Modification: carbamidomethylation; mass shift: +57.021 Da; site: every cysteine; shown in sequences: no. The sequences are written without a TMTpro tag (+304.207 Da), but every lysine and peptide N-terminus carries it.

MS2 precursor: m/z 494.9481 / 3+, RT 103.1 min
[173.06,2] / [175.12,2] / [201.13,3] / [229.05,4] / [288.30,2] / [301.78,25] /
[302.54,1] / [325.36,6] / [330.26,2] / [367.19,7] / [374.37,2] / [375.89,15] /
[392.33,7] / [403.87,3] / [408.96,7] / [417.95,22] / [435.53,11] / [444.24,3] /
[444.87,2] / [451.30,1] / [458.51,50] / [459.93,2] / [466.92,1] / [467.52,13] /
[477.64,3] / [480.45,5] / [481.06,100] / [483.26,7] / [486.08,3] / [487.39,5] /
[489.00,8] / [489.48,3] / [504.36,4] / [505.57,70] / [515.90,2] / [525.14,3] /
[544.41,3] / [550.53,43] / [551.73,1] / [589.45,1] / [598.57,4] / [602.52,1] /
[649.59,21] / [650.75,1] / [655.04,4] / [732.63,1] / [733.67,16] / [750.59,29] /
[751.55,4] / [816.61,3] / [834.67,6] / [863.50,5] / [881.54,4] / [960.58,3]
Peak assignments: [(288.30, "y2"), (301.78, "b3 2+"), (325.36, "y5 2+"), (375.89, "y6 2+"), (392.33, "b1"), (408.96, "b5-H2O 2+"), (417.95, "b5 2+"), (435.53, "y3"), (458.51, "b6-H2O 2+"), (467.52, "b6 2+"), (477.64, "a2"), (481.06, "y8-H2O 2+"), (505.57, "b2"), (525.14, "b7 2+"), (550.53, "y4"), (598.57, "b8 2+"), (649.59, "y5"), (650.75, "y5 isotope"), (655.04, "b9 2+"), (733.67, "b4"), (750.59, "y6"), (751.55, "y6 isotope"), (834.67, "b5"), (881.54, "y7")]
Top hit: SIPMTVDFIR [confident]
Modifications: only the fixed ones
Molecular formula: C61[13C]7H112N14[15N]2O18S
Mass error: -0.8 ppm
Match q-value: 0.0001
Source protein: Hypoxanthine-guanine phosphoribosyltransferase (Hprt1, P00493)
Position in protein: 92-101
Taxon: Mus musculus
Neutral mass: 1481.822 Da

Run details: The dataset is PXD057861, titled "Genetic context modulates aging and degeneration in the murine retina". Sample origin: Mus musculus. Recorded for this sample: material: retina; mixed conditions: nine mouse strains at 4, 12 and 18 months, both sexes, plus pooled carrier channel. The peptides result from digestion with trypsin. These are CID spectra acquired on Orbitrap Eclipse. MS2 resolution: low (0.5 m/z tolerance).